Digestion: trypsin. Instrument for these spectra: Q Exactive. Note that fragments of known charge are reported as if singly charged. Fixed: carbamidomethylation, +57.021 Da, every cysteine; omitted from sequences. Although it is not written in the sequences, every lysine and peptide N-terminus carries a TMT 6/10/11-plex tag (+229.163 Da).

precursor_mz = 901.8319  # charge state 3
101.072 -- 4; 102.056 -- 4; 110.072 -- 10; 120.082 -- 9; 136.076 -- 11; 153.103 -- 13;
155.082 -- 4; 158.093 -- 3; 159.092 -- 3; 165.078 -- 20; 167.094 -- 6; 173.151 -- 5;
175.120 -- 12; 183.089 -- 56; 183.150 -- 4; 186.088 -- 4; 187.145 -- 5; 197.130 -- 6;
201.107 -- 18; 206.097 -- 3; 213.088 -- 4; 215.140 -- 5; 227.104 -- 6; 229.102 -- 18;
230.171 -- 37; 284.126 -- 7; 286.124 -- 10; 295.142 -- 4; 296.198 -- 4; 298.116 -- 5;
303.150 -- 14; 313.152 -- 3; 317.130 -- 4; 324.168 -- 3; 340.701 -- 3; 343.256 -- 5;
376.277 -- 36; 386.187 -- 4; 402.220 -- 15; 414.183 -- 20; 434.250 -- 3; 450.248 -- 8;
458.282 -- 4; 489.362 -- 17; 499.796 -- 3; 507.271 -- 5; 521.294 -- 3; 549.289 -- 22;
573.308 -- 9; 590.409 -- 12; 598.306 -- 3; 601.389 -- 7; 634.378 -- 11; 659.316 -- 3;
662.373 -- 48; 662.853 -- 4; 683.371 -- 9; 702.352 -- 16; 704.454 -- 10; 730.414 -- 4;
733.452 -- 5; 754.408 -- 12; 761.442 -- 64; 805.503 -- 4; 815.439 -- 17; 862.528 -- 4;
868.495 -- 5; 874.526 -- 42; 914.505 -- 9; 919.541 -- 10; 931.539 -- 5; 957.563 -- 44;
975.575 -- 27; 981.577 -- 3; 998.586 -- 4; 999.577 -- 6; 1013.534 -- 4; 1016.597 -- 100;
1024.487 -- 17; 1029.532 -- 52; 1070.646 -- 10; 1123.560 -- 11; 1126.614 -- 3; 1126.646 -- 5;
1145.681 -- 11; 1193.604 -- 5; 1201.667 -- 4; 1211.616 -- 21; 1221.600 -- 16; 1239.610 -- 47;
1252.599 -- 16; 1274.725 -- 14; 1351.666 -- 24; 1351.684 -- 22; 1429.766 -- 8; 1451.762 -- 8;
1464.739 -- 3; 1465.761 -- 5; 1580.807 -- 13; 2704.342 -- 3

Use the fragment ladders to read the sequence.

The precursor's neutral mass is 2702.474 Da, given m/z 901.8319 and charge 3+.

For the y series, read from the C-terminus and start from water plus a proton (19.018):
y1 376.277: +357.259 = K(+229.16)
y2 489.362: +113.085 = L/I
y3 590.409: +101.047 = T
y4 704.454: +114.045 = N
y5 805.503: +101.049 = T
y6 862.528: +57.025 = G
y7 919.541: +57.013 = G
y8 1016.597: +97.056 = P
y10 1201.667: +185.070 = a gap that fits A + N, or G + Q (order open)
y12 1429.766: +228.099 = a gap that fits D + L/I, or E + V, or M + P, or N + N (order open)
Whole peptide (MH+) minus the last y ion: 1273.72 = a stretch of undetermined residues

b series, reading in from the N-terminus, initial value a proton (1.007):
b2 402.220: +401.213 = a gap that fits D + G, after taking off the terminal +229.16 (order open)
b3 549.289: +147.069 = F
b4 662.373: +113.084 = L/I
b5 761.442: +99.069 = V
b6 874.526: +113.084 = L/I
b7 975.575: +101.049 = T
b9 1145.681: +170.106 = a gap that fits A + V, or G + L/I (order open)
b10 1274.725: +129.044 = E

The steps fix <401.213>FLVLT<170.106>E<228.099><185.070>PGGTNTLK, where a mass stands for residues that they leave open. I and L are not distinguished.

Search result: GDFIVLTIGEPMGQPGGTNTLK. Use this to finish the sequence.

401.213 = (tmt)-GD (calculated 401.211)
170.106 = IG (calculated 170.106)
228.099 = PM (calculated 228.093)
185.070 = GQ (calculated 185.080)
Its calculated mass is 2702.472 Da, and the precursor gives 2702.474.

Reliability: confident
Peak assignments: Imm-Q = 101.072; Imm-E = 102.056; Imm-F = 120.082; PG internal = 155.082; GQ-CO internal = 158.093; GQ internal = 186.088; LT-CO internal = 187.145; LT-H2O internal = 197.130; PM-CO internal = 201.107; LT internal = 215.140; EP internal = 227.104; PM internal = 229.102; cleaved tag = 230.171; GEP internal = 284.126; PMG internal = 286.124; PGGT internal = 313.152; MGQ internal = 317.130; y1 = 376.277; b2 = 402.220; PMGQ internal = 414.183; y2 = 489.362; y8-H2O^2+ = 499.796; a3 = 521.294; b3 = 549.289; y3 = 590.409; a4 = 634.378; b4 = 662.373; y4 = 704.454; a5 = 733.452; b5 = 761.442; y5 = 805.503; y6 = 862.528; b6 = 874.526; y7 = 919.541; b7-H2O = 957.563; b7 = 975.575; y8-H2O = 998.586; y8-NH3 = 999.577; y8 = 1016.597; b8-H2O = 1070.646; y9-H2O = 1126.646; b9 = 1145.681; y10 = 1201.667; b10 = 1274.725; y12 = 1429.766